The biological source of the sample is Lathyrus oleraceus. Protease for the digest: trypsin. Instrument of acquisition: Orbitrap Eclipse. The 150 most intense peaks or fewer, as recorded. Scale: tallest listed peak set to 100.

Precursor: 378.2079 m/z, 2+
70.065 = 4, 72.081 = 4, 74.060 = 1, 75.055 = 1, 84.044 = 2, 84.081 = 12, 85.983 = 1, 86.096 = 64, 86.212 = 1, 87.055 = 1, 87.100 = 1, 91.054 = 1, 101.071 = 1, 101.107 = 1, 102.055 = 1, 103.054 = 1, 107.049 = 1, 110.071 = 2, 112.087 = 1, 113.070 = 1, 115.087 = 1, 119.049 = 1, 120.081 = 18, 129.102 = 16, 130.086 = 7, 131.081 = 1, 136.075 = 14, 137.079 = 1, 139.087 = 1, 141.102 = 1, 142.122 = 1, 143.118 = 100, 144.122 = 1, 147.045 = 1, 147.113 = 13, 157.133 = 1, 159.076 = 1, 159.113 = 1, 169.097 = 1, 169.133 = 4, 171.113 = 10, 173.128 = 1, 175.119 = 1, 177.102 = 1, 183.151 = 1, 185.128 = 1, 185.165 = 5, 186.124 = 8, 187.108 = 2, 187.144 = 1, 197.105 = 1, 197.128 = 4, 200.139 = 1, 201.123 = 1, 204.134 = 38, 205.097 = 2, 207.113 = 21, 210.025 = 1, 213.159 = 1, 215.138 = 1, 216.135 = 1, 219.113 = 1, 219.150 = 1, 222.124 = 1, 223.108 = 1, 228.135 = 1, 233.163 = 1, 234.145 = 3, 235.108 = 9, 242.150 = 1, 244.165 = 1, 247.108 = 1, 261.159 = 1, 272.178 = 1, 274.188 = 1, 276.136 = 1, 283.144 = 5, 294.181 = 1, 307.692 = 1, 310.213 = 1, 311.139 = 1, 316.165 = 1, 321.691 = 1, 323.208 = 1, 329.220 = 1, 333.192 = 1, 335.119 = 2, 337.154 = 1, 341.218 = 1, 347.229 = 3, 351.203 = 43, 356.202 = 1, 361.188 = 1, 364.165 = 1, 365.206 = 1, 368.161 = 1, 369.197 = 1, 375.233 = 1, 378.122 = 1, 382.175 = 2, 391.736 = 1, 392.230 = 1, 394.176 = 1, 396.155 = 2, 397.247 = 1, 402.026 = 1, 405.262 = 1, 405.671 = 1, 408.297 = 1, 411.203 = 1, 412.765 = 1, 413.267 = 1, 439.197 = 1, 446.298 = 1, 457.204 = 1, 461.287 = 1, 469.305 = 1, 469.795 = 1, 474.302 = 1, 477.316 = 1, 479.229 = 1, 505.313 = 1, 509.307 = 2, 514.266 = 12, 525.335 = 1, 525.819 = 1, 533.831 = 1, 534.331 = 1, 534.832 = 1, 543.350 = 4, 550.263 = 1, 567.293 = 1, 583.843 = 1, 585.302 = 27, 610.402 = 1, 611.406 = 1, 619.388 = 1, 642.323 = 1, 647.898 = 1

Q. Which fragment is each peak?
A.
- 147.113: y1
- 204.134: y2
- 351.203: y3
- 514.266: y4
- 585.302: y5
- 171.113: b2
- 242.150: b3
- 129.102: y1-H2O
- 130.086: y1-NH3
- 186.124: y2-H2O
- 187.108: y2-NH3
- 333.192: y3-H2O
- 143.118: a2
- 157.133: int LA-CO
- 177.102: int FG-CO
- 185.128: int LA
- 205.097: int FG
- 207.113: int AY-CO
- 235.108: int AY
- 283.144: int YF-CO
- 311.139: int YF
- 368.161: int YFG
- 382.175: int AYF
- 439.197: int AYFG
- 84.081: imm K-NH3
- 86.096: imm L/I
- 101.107: imm K
- 120.081: imm F
- 136.075: imm Y
- 87.100: imm L/I iso1
- 137.079: imm Y iso1
- 144.122: a2 iso1

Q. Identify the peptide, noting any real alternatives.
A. GLAYFGK
Conf.: secure, 99%

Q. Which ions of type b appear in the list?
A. b2 and b3.

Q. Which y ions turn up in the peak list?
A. y1, y2, y3, y4 and y5.

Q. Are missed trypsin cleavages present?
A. No, none.